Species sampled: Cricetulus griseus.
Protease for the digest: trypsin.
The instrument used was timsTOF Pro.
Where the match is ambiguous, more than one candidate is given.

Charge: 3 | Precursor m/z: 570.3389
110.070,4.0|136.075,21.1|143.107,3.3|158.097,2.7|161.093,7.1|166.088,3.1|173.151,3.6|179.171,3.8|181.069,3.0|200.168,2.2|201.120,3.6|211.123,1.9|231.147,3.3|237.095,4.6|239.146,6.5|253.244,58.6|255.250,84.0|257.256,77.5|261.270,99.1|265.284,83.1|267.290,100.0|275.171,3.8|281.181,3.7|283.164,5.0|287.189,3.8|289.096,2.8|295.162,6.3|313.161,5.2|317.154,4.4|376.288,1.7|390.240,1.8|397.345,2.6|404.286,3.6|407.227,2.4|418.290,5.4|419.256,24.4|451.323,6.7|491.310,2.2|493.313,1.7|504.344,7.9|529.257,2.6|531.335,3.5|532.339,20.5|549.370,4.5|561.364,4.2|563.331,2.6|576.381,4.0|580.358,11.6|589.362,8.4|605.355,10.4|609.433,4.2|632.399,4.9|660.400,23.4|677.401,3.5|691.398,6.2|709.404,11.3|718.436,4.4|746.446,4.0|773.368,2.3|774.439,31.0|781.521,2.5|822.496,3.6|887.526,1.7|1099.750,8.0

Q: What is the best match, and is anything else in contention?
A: [+304.2071]-NLQNLLEEK[+304.2071] - 99%

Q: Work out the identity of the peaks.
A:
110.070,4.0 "?"|136.075,21.1 "?"|143.107,3.3 "?"|158.097,2.7 "?"|161.093,7.1 "?"|166.088,3.1 "?"|173.151,3.6 "?"|179.171,3.8 "?"|181.069,3.0 "?"|200.168,2.2 "?"|201.120,3.6 "?"|211.123,1.9 "?"|231.147,3.3 "?"|237.095,4.6 "?"|239.146,6.5 "?"|253.244,58.6 "?"|255.250,84.0 "?"|257.256,77.5 "?"|261.270,99.1 "?"|265.284,83.1 "?"|267.290,100.0 "?"|275.171,3.8 "?"|281.181,3.7 "?"|283.164,5.0 "?"|287.189,3.8 "?"|289.096,2.8 "?"|295.162,6.3 "?"|313.161,5.2 "?"|317.154,4.4 "?"|376.288,1.7 "?"|390.240,1.8 "?"|397.345,2.6 "?"|404.286,3.6 "?"|407.227,2.4 "?"|418.290,5.4 "?"|419.256,24.4 "b1"|451.323,6.7 "y1"|491.310,2.2 "?"|493.313,1.7 "?"|504.344,7.9 "a2"|529.257,2.6 "?"|531.335,3.5 "?"|532.339,20.5 "b2"|549.370,4.5 "?"|561.364,4.2 "?"|563.331,2.6 "y2-NH3"|576.381,4.0 "?"|580.358,11.6 "y2"|589.362,8.4 "?"|605.355,10.4 "?"|609.433,4.2 "?"|632.399,4.9 "a3"|660.400,23.4 "b3"|677.401,3.5 "?"|691.398,6.2 "y3-H2O"|709.404,11.3 "y3"|718.436,4.4 "?"|746.446,4.0 "a4"|773.368,2.3 "?"|774.439,31.0 "b4"|781.521,2.5 "?"|822.496,3.6 "y4"|887.526,1.7 "b5"|1099.750,8.0 "?"

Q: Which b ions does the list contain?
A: b1, b2, b3, b4 and b5.

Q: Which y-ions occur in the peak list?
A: y1, y2, y3 and y4.